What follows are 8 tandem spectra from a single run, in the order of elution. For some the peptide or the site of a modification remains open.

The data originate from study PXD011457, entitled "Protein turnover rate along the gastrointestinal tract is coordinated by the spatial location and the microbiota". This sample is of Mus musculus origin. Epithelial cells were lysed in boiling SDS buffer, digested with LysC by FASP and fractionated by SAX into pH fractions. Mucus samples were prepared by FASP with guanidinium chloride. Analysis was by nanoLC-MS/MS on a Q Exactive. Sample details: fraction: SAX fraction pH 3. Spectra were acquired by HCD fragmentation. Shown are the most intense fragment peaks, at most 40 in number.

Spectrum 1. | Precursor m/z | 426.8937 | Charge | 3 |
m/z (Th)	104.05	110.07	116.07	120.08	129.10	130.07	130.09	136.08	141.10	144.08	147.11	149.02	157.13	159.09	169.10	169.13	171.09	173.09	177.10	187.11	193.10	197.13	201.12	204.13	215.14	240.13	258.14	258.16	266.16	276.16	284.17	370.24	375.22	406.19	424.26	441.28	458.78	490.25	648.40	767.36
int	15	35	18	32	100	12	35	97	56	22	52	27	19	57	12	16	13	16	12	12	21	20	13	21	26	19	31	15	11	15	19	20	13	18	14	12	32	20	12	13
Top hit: [Carbamidomethyl]-KALAAGGYDVEK (confidence 70%)
Peak annotations: 129.10 y1-H2O | 136.08 imm. Y | 147.11 y1 | 130.09 y1-NH3 | 120.08 b2-H2O 2+ | 258.14 y2-H2O | 370.24 b3 | 490.25 y4 | 240.13 b2-NH3 | 276.16 y2 | 424.26 b4-NH3 | 767.36 y7 | 375.22 y3 | 441.28 b4

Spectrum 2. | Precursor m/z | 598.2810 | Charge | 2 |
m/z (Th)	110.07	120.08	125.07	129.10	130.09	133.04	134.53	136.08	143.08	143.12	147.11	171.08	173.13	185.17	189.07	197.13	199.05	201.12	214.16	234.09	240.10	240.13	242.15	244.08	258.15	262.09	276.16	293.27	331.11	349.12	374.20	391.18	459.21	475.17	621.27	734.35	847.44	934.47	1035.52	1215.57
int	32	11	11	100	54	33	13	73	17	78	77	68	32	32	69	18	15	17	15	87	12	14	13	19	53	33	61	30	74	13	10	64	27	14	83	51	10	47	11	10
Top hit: C[Carbamidomethyl]TSIITEDEK (confidence 99%)
Peak annotations: 129.10 y1-H2O | 234.09 a2 | 621.27 y5 | 147.11 y1 | 331.11 b3-H2O | 391.18 y3 | 276.16 y2 | 130.09 y1-NH3 | 258.15 y2-H2O | 734.35 y6 | 934.47 y8 | 133.04 a1 | 262.09 b2 | 173.13 internal SI-CO | 459.21 internal ITED | 244.08 b2-H2O | 201.12 internal SI | 475.17 internal TEDE | 349.12 b3 | 1035.52 y9 | 847.44 y7

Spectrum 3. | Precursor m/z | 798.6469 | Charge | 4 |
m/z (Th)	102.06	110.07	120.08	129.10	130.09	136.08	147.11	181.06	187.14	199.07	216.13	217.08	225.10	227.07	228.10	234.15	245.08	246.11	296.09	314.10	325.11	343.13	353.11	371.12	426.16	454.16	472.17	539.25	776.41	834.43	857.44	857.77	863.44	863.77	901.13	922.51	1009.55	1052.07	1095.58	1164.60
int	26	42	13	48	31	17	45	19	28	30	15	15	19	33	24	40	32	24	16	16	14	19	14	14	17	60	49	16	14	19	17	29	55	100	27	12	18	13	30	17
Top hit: EDSGTISSSHSTLSRSFLSTTSAGRFGSLSK selected as M+1 (confidence 90%)
Peak annotations: 863.77 y25 3+ isotope | 863.44 y25 3+ | 472.17 b5-H2O | 129.10 y1-H2O | 147.11 y1 | 110.07 imm. H | 234.15 y2 | 227.07 b2-H2O | 245.08 b2 | 130.09 y1-NH3 | 1095.58 y21 2+ | 901.13 y26 3+ | 102.06 a1 | 246.11 internal SGT | 228.10 internal SGT-H2O | 225.10 internal SH | 834.43 y24 3+ | 1009.55 y10 | 314.10 b3-H2O | 216.13 y2-H2O | 217.08 a2 | 776.41 y22 3+ | 371.12 b4-H2O | 120.08 imm. F | 1052.07 y20 2+ | 922.51 y9

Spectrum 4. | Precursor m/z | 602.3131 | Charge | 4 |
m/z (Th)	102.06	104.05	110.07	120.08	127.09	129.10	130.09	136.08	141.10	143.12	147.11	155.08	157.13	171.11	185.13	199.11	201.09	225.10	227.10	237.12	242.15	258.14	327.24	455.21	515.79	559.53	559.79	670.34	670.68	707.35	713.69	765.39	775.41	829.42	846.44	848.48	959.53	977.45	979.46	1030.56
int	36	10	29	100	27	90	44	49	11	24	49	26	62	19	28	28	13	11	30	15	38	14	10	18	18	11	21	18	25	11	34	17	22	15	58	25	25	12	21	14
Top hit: LGPEAFRFDGGVEAIATRQNEK selected as M+1 (confidence 90%)
Peak annotations: 120.08 imm. F | 129.10 y1-H2O | 846.44 y7 | 147.11 y1 | 130.09 y1-NH3 | 102.06 imm. E | 959.53 y8 | 670.68 y18 3+ isotope | 143.12 a2 | 775.41 y6 | 559.79 y20 4+ isotope | 171.11 b2 | 670.34 y18 3+ | 515.79 y9 2+ | 829.42 y7-NH3 | 1030.56 y9 | 258.14 y2-H2O | 559.53 y20 4+

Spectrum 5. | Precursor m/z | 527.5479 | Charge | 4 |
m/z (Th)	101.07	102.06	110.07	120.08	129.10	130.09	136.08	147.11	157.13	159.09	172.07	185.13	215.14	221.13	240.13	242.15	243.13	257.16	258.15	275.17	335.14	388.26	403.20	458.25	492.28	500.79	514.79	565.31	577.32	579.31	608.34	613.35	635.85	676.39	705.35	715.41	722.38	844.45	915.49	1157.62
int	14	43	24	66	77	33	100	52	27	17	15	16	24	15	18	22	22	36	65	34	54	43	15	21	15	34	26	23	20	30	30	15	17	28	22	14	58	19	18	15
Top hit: ITRSKEEALELINGYIQK selected as M+2 (confidence 99%)
Peak annotations: 136.08 imm. Y | 129.10 y1-H2O | 258.15 y2-NH3 | 722.38 y6 | 335.14 internal NGY | 147.11 y1 | 388.26 y3 | 102.06 imm. E | 257.16 y2-H2O | 275.17 y2 | 130.09 y1-NH3 | 608.34 y5 | 579.31 b10 2+ | 157.13 internal AL-CO | 514.79 b9 2+ | 215.14 b2 | 705.35 y6-NH3 | 242.15 internal IQ | 243.13 internal LE | 458.25 b8 2+ | 844.45 b7 | 915.49 b8 | 635.85 b11 2+ | 185.13 internal AL | 221.13 b4-NH3 2+ | 1157.62 b10 | 172.07 internal NG | 715.41 b6 | 101.07 imm. Q

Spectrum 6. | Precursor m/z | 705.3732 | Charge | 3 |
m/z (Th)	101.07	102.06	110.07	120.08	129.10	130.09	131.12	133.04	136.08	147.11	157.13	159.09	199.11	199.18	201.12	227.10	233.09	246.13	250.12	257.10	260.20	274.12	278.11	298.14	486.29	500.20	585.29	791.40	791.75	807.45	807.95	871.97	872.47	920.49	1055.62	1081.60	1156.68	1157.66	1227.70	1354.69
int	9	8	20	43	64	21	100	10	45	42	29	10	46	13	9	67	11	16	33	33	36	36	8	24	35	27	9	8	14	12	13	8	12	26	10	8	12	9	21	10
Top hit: LC[Carbamidomethyl]PEASDIATSVRNLPELK selected as M+1 (confidence 99%)
Peak annotations: 129.10 y1-H2O | 147.11 y1 | 260.20 y2 | 274.12 b2 | 486.29 y4 | 500.20 internal PEASD | 920.49 y17 2+ | 298.14 internal PEA | 130.09 y1-NH3 | 1227.70 y11 | 246.13 a2 | 807.95 y15 2+ isotope | 1156.68 y10 | 807.45 y15 2+ | 872.47 y16 2+ isotope | 1055.62 y9 | 133.04 imm. C(cam) | 102.06 imm. E | 871.97 y16 2+

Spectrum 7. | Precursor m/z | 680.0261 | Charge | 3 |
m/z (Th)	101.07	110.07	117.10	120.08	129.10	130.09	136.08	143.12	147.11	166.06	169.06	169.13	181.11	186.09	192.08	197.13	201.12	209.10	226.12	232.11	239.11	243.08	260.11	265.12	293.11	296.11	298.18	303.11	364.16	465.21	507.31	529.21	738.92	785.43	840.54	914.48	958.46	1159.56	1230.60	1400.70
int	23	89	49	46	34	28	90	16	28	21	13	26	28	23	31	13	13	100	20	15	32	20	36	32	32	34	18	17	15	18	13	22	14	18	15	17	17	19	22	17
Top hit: AHTTLLGLANMETRYFAK selected as M+1 (confidence 90%)
Peak annotations: 209.10 b2 | 136.08 imm. Y | 110.07 imm. H | 120.08 imm. F | 129.10 y1-H2O | 239.11 internal HT | 147.11 y1 | 130.09 y1-NH3 | 181.11 a2 | 186.09 internal AN | 1230.60 y10 | 1159.56 y9 | 785.43 y6 | 914.48 y7 | 1400.70 y12 | 201.12 y2-NH3

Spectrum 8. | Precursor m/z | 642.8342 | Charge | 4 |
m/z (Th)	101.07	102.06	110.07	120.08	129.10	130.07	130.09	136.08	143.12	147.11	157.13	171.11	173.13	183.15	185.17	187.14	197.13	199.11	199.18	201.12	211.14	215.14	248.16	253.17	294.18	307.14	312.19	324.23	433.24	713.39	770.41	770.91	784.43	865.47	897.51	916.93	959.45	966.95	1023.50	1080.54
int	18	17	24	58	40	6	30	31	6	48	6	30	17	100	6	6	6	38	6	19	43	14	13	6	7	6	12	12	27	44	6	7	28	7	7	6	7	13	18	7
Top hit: TPIPILTYQGRSMEDARAFLC[Carbamidomethyl]K selected as M+1 (confidence 90%)
Peak annotations: 183.15 internal PI-CO | 120.08 imm. F | 147.11 y1 | 211.14 internal PI | 129.10 y1-H2O | 199.11 b2 | 136.08 imm. Y | 130.09 y1-NH3 | 171.11 a2 | 433.24 y7 2+ | 1023.50 y17 2+ | 101.07 imm. Q | 102.06 imm. E | 215.14 internal LT | 966.95 y16 2+ | 312.19 b3 | 324.23 internal IPI | 865.47 y7 | 294.18 b3-H2O | 187.14 internal LT-CO | 197.13 internal LT-H2O | 307.14 y2